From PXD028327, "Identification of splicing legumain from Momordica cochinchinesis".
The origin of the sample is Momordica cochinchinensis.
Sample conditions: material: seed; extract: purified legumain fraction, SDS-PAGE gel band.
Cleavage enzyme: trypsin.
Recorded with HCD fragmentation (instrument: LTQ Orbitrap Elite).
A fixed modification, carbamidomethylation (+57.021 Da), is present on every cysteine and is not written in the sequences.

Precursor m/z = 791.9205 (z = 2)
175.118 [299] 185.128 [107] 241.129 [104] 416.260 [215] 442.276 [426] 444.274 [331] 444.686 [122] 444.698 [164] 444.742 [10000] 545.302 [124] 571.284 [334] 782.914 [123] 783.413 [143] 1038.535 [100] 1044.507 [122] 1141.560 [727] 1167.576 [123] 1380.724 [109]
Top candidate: LATRPPSWEEAAVR
Reliability: probable
Modifications: none; Formula: C70H111N21O21; Monoisotopic mass: 1581.8263 Da; Precursor error: +0.1 ppm; Matched intensity: 21%; Bond coverage: 6 of 13; Protein match: allantoinase (LOC111010798, A0A6J1CH40); Termini: one end was not made by the enzyme; Order taken from the database: L1-A2, T3-R4, P6-E9, A11-V13
Fragment annotation:
175.118 [299][y1] 185.128 [107][b2] 241.129 [104][none] 416.260 [215][y4] 442.276 [426][b4] 444.274 [331][none] 444.686 [122][none] 444.698 [164][none] 444.742 [10000][none] 545.302 [124][y5] 571.284 [334][y10 2+] 782.914 [123][precursor-H2O 2+] 783.413 [143][precursor-H2O 2+ 13C] 1038.535 [100][b9] 1044.507 [122][y9] 1141.560 [727][y10] 1167.576 [123][b10] 1380.724 [109][none]